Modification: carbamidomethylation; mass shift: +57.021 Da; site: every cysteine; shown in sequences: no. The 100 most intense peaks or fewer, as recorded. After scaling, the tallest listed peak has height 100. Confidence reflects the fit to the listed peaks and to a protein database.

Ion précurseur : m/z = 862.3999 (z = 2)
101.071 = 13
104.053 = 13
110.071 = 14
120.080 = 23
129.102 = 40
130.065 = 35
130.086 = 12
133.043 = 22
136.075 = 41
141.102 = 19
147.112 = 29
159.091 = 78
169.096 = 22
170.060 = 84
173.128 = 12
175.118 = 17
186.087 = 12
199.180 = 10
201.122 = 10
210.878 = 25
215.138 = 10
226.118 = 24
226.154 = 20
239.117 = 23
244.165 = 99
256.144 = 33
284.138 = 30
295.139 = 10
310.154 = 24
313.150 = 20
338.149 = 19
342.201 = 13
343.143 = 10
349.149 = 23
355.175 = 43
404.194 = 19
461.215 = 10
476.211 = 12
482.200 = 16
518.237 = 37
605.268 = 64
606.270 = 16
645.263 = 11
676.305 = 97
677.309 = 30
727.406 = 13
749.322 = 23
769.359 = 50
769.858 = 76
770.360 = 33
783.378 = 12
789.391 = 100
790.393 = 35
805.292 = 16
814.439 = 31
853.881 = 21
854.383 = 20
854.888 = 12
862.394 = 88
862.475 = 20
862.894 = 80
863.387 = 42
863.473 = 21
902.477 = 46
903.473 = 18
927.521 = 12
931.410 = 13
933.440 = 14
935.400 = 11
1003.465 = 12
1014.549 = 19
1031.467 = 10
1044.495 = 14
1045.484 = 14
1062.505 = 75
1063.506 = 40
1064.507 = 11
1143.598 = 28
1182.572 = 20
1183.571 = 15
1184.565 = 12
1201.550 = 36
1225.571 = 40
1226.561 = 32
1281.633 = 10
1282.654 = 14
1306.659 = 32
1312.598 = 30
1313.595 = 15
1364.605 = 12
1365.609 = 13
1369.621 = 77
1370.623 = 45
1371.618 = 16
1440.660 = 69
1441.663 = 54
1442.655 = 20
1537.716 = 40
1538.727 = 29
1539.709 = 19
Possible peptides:
- WPAGSYCILASGGCPK (prob. 99%)
Formula: C76H114N20O22S2; Precursor mass error: -0.3 ppm; Cleavages seen: 15 of 15; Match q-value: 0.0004; Specificity: one end was not made by the enzyme
Marked peaks: 789.39 y8, 244.17 y2, 676.31 y7, 862.39 parent++, 862.89 parent++ isotope, 159.09 Imm-W, 1369.62 y13, 769.86 y15++ isotope, 1062.51 y10, 1440.66 y14, 605.27 y6, 1441.66 y14 isotope, 769.36 y15++, 902.48 y9, 1370.62 y13 isotope, 355.18 b3, 136.08 Imm-Y, 129.10 y1-H2O, 1537.72 y15, 1225.57 y11, 1063.51 y10 isotope, 518.24 y5, 790.39 y8 isotope, 770.36 y15++ 2nd isotope, 256.14 a2, 1312.60 y12, 677.31 y7 isotope, 284.14 b2, 147.11 y1, 1538.73 y15 isotope, 226.12 internal PAG, 133.04 Imm-C(cam), 169.10 internal PA, 853.88 parent-NH3++, 313.15 internal PAGS, 854.38 parent-NH3++ isotope, 226.15 y2-H2O, 1442.66 y14 2nd isotope, 404.19 y3, 141.10 internal PA-CO, 903.47 y9 isotope, 606.27 y6 isotope, 1371.62 y13 2nd isotope, 1313.60 y12 isotope, 1044.50 y10-H2O, 1045.48 y10-NH3, 130.09 y1-NH3, 476.21 internal PAGSY, 854.89 parent-NH3++ 2nd isotope, 1064.51 y10 2nd isotope, 935.40 b8, 461.22 y4

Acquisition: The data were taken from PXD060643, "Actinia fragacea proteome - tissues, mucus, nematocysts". The biological material was derived from Actinia fragacea. Experimental condition: material: nematocysts; extract: SDT buffer protein extract, trypsin digest. Protease used: trypsin. Tandem mass spectra were obtained on Q Exactive HF.